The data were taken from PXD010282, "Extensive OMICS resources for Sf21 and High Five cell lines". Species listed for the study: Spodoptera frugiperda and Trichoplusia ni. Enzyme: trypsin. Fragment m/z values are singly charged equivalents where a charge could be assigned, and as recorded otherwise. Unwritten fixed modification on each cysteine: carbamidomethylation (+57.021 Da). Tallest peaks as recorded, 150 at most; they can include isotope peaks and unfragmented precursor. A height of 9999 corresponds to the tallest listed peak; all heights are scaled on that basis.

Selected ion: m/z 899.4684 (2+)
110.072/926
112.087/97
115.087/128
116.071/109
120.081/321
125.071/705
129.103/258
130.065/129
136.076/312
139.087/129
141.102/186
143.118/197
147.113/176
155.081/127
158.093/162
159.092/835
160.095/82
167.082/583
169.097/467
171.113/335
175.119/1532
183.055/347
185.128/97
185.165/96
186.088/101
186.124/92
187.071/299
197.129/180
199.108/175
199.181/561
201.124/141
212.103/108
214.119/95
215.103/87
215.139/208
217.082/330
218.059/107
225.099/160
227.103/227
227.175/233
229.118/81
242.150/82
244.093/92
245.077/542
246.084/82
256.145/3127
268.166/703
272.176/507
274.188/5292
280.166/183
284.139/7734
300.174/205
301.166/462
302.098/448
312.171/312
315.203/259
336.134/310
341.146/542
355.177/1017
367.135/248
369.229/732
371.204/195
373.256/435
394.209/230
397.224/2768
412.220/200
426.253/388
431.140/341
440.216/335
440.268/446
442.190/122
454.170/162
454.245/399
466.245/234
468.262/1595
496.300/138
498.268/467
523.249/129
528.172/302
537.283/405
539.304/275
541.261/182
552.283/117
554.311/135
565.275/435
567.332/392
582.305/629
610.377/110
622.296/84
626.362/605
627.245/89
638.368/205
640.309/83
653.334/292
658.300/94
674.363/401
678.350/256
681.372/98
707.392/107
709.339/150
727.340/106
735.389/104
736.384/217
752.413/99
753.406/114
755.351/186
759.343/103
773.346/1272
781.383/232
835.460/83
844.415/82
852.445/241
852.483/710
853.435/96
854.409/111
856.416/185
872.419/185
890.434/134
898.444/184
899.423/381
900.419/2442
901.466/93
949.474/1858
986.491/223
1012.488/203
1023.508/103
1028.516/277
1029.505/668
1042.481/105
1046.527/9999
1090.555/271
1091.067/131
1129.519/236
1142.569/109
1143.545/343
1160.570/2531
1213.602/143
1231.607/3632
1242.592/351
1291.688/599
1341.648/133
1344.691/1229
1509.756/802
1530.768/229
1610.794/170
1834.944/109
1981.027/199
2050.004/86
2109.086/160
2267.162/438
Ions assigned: 175.12 y1 +R, 274.19 y2 +V, 552.28 y4 +YD, 781.38 y6 +QT, 949.47 y8 +PA, 1046.53 y9 +P, 1160.57 y10 +N, 1231.61 y11 +A, 1344.69 y12 +I, 1530.77 y13 +W, 171.11 b2 +VA, 268.17 b3 +P, 454.25 b4 +W, 567.33 b5 +I, 638.37 b6 +A, 752.41 b7 +N, 158.09 y1-NH3, 371.20 y3-H2O, 1028.52 y9-H2O, 1029.51 y9-NH3, 1142.57 y10-H2O, 1143.55 y10-NH3, 1213.60 y11-H2O, 1610.79 y14-NH3, 735.39 b7-NH3, 143.12 a2, 426.25 a4, 141.10 internal AP-CO, 169.10 internal AP, 185.13 internal IA, 186.09 internal AN, 212.10 internal NP, 215.10 internal DV, 256.15 internal PW-CO, 284.14 internal PW, 355.18 internal APW, 394.21 internal PPAQ, 397.22 internal PWI, 468.26 internal APWI, 582.31 internal PWIAN, 112.09 imm. R-NH3, 136.08 imm. Y, 159.09 imm. W, 160.10 imm. W isotope
Ranked matches:
#1 VAPWIANPPAQTYDVR: 0.99
Modifications: none; Precursor error: +0.7 ppm; Bonds covered: 11 of 15; Observed mass: 1796.922 Da